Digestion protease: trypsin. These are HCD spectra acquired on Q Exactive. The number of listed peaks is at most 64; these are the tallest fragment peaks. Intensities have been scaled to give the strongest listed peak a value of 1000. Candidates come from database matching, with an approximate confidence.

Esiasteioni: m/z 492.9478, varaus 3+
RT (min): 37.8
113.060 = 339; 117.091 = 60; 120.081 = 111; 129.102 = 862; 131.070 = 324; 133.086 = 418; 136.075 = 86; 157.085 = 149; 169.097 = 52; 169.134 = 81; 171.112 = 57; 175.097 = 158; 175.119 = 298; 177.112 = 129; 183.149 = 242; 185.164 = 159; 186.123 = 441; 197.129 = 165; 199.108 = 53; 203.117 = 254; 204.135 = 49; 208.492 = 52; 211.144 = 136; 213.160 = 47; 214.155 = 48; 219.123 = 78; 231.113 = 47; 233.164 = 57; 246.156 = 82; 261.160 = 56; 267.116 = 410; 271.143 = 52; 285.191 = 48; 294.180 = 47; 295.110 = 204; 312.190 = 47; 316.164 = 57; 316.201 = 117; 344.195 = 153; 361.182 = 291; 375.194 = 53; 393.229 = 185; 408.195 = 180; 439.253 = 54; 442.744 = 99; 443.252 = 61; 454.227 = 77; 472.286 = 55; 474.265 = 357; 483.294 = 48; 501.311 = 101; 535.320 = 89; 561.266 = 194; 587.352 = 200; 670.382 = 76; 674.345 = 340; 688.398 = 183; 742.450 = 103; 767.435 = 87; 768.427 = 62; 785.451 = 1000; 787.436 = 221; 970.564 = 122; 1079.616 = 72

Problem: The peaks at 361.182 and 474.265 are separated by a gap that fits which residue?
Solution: Measured gap 113.083 versus residue mass 113.084: a match to leucine or isoleucine (L/I).

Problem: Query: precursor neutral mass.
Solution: First m/z − 1.00728, then × 3: 1475.822 Da.

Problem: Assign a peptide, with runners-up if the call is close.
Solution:
- M[Oxidation]FIVGKPTILGER	99%

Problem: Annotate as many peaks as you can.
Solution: 175.12 [y1], 361.18 [y3], 474.27 [y4], 587.35 [y5], 294.18 [y5++], 688.40 [y6], 785.45 [y7], 393.23 [y7++], 970.56 [y9], 535.32 [y10++], 295.11 [b2], 408.20 [b3], 670.38 [y6-H2O], 767.44 [y7-H2O], 768.43 [y7-NH3], 231.11 [b2-CH4SO], 344.20 [b3-CH4SO], 267.12 [a2], 285.19 [int(VGK)], 312.19 [int(PTI)], 120.08 [F immonium]

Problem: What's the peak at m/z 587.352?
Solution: m/z 587.352 is y5: the last 5 residues (ILGER), charge 1+.

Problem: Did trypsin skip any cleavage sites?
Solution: None.